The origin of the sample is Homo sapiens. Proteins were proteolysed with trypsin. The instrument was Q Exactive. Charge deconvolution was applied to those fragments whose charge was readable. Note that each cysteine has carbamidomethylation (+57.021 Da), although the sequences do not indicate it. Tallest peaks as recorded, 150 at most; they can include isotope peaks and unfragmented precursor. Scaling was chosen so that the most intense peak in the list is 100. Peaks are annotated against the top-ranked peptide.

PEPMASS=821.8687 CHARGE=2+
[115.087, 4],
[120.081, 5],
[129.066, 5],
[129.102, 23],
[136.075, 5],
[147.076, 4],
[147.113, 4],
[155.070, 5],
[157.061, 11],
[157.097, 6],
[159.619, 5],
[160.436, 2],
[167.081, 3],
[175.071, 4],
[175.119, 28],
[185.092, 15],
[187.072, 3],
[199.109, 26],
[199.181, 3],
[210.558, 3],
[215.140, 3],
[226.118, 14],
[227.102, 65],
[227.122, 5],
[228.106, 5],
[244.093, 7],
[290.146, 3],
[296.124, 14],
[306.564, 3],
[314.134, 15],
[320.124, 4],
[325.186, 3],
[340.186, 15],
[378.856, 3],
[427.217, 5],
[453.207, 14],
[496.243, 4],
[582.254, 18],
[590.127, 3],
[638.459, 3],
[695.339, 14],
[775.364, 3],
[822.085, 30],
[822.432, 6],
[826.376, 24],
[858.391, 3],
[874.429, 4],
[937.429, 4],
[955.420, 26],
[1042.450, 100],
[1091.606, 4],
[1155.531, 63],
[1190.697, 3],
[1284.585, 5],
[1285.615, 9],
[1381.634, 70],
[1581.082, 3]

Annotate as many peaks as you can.
y(1) 175.119, y(2) 290.146, y(3) 453.207, y(4) 582.254, y(5) 695.339, y(6) 826.376, y(7) 955.420, y(8) 1042.450, y(9) 1155.531, y(10) 1284.585, y(11) 1381.634, b(2) 175.071, b(2)-H2O 157.061, b(3)-H2O 244.093, a(2) 147.076, SP-CO internal 157.097, SP-H2O internal 167.081, SP internal 185.092, PE-CO internal 199.109, PE internal 227.102, SPE-H2O internal 296.124, SPE internal 314.134, PEL internal 340.186, SPEL internal 427.217, immonium Y 136.075, PE internal 13C 228.106

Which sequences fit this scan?
SSSPELSEMLEYDR
Conf.: 0.99

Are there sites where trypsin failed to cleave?
It has none.